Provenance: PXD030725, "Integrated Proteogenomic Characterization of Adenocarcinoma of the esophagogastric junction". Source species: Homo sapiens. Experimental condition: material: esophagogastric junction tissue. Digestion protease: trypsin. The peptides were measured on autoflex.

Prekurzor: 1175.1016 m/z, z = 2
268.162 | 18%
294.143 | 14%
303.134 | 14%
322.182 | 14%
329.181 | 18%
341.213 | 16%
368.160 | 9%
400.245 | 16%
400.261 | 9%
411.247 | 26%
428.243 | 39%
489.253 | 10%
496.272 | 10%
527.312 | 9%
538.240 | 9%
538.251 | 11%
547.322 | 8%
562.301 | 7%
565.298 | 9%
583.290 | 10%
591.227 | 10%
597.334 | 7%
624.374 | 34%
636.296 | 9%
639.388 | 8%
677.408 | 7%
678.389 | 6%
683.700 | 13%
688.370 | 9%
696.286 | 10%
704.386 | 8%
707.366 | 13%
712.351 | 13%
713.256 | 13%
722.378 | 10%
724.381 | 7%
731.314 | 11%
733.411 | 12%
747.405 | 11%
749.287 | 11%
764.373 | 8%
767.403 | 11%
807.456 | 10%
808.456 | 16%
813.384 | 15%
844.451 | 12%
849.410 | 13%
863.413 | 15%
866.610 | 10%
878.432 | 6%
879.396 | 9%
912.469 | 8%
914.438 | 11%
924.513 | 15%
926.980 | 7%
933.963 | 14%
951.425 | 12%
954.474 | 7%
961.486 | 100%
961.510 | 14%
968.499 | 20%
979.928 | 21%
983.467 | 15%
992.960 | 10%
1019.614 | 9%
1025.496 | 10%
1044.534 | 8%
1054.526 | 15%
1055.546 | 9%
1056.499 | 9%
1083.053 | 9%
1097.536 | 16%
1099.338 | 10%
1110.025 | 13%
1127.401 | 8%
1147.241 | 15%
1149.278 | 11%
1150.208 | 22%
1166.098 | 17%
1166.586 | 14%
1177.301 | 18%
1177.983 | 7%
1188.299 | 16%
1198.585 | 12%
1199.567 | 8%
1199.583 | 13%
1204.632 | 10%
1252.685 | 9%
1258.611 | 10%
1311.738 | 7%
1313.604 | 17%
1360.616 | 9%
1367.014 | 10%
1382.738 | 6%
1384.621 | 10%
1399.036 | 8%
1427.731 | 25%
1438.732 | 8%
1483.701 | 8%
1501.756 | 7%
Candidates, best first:
  IQSVPVAEVLDTEGSIQNFFR, probability 0.99
Modified residues: none
Monoisotopic mass: 2348.2012 Da
Bond coverage: 11 of 20
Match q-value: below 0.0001
Protein's organism: Homo sapiens
Observed mass: 2348.189 Da
Peptide ends: one end was not made by the enzyme
Residues whose order the peaks leave open: I1-Q2, P5-V6, A7-L10, S15-Q17, N18-F19, F20-R21
Peak assignments: 322.182 = y2; 583.290 = y4; 968.499 = y8; 1097.536 = y9; 1198.585 = y10; 1313.604 = y11; 863.413 = y15++; 961.486 = y17++; 1054.526 = y19++; 329.181 = b3; 428.243 = b4; 624.374 = b6; 1252.685 = b12; 1438.732 = b14; 1110.025 = y20-NH3++; 677.408 = b7-H2O; 678.389 = b7-NH3; 1166.098 = precursor-H2O++; 1166.586 = precursor-NH3++; 268.162 = int. PVA; 496.272 = int. PVAEV; 1199.583 = y10 iso1